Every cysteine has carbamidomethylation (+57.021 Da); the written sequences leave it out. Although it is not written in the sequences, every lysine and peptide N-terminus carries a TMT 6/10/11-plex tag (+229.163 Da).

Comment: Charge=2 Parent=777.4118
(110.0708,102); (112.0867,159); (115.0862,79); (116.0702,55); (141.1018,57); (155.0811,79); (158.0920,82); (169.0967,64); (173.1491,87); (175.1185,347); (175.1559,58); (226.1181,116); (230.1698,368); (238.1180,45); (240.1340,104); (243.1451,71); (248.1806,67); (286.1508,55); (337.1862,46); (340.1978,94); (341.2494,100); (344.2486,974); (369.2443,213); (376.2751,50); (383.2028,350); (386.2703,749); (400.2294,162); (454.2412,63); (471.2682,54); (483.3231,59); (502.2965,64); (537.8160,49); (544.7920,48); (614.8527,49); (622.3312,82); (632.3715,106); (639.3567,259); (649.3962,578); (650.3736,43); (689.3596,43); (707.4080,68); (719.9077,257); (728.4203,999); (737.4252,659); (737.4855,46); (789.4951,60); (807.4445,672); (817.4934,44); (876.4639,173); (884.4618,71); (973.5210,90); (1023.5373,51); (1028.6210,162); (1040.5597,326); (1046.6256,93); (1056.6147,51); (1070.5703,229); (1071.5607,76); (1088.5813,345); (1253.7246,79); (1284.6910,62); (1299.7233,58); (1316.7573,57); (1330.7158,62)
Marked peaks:
immonium R-17	112.0867
int(PA-28)	141.1018
int(PG)	155.0811
y1-17	158.0920
int(PA)	169.0967
y1	175.1185
int(APG)	226.1181
cleaved tag	230.1698
int(APA)	240.1340
y3-17	286.1508
int(PAPA)	337.1862
y4-17	383.2028
b1	386.2703
y4	400.2294
y5-17	454.2412
y5	471.2682
b2	483.3231
y7-17	622.3312
y7	639.3567
b4-98	649.3962
parent-98^2	728.4203
y9	807.4445
b6-98	817.4934
y10-98	876.4639
y11-98	973.5210
b9-98	1056.6147
y12-98	1070.5703
ID: RPPS(+79.97)PAPAAPGAR
ID confidence: almost certain, 99%
Mods: phosphorylation on S4
Monoisotopic mass: 1552.8078 Da
Precursor error: +0.8 ppm
Bond coverage: 7 of 12
Source protein: Threonylcarbamoyl-AMP synthase (YRDC, Q86U90)
Neutral mass: 1552.809 Da
Residues whose order the peaks leave open: P3-S4, P5-A6, P7-A8, P10-A12

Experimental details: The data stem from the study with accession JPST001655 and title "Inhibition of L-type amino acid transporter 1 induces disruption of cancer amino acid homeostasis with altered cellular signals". The sample analysed here came from Homo sapiens. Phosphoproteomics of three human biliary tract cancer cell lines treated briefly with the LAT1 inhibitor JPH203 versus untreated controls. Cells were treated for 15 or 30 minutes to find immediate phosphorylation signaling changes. Sample details: material: biliary tract cancer cells; strain: KKU-100; time: 15 min; extract: Fe(III)-IMAC phosphopeptide enrichment. Proteins were proteolysed with trypsin. The data come from Q Exactive.